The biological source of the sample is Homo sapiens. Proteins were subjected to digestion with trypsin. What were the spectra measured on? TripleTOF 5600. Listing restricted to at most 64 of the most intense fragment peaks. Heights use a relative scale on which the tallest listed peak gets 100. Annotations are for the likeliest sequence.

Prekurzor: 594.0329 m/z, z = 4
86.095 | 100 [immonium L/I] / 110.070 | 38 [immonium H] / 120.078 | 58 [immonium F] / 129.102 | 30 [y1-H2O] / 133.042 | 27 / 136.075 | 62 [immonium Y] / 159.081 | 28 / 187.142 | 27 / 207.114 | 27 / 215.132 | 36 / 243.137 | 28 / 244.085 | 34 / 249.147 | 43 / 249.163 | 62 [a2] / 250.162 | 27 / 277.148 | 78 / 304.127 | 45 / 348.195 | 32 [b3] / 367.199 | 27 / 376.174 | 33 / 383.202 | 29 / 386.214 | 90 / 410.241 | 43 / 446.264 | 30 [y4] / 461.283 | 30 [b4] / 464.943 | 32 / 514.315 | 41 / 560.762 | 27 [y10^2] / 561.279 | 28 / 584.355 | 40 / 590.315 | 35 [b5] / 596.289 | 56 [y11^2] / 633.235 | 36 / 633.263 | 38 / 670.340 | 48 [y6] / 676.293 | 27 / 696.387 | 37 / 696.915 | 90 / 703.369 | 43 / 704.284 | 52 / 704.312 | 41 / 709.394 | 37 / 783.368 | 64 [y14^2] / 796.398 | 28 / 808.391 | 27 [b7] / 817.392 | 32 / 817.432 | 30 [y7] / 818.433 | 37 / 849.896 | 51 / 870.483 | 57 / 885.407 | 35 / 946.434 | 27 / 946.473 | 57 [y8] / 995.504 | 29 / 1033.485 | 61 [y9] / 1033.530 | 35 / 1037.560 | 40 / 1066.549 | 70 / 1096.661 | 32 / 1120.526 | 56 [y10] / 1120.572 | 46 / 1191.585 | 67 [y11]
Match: YLALESMC[Carbamidomethyl]TLASSEFSHEAVK
Probability: 0.99
Mods: carbamidomethylation on C8; Calculated mass: 2372.1028 Da; Mass error: -0.1 ppm; Bonds covered: 11 of 20; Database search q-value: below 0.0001; Measured neutral mass: 2372.102 Da; Residues the ladder does not order: Y1-A3, S6-M7, C8-L10, S16-H17, E18-K21